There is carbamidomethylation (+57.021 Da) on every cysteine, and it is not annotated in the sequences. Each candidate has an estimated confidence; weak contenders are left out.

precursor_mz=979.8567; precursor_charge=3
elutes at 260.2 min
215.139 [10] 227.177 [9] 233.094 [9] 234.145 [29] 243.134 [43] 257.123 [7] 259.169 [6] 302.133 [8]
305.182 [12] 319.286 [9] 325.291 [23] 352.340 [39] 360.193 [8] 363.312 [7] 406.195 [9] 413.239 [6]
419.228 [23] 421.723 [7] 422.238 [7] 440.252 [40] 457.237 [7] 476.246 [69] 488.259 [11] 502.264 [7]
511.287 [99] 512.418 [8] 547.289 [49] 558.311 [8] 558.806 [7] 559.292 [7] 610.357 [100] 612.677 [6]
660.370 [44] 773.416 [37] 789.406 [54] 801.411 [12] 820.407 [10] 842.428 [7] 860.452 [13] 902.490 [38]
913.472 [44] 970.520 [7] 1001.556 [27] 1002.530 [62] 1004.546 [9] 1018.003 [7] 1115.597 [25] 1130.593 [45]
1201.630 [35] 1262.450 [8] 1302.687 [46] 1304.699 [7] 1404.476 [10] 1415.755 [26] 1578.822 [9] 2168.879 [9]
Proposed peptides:
1. (ac)-VGATAAVYSAAILEYLTAEVLELAGNASK - very high
PTMs: acetylation on the N-terminus
Cleavages seen: 14 of 28
Measured neutral mass: 2936.548 Da
Order not shown by the fragments: V1-E14, S28-K29
Annotation:
234.15	y2+
305.18	y3+
419.23	y4+
476.25	y5+
547.29	y6+
660.37	y7+
789.41	y8+
902.49	y9+
1001.56	y10+
1130.59	y11+
1201.63	y12+
1302.69	y13+
1415.76	y14+
1578.82	y15+
302.13	int TAE
406.20	int LEY
413.24	int AEVL

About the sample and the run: The sample material stems from Homo sapiens. The sample: material: cell line; strain: JHOS2. The digest was prepared with trypsin. Peptides were fragmented with HCD.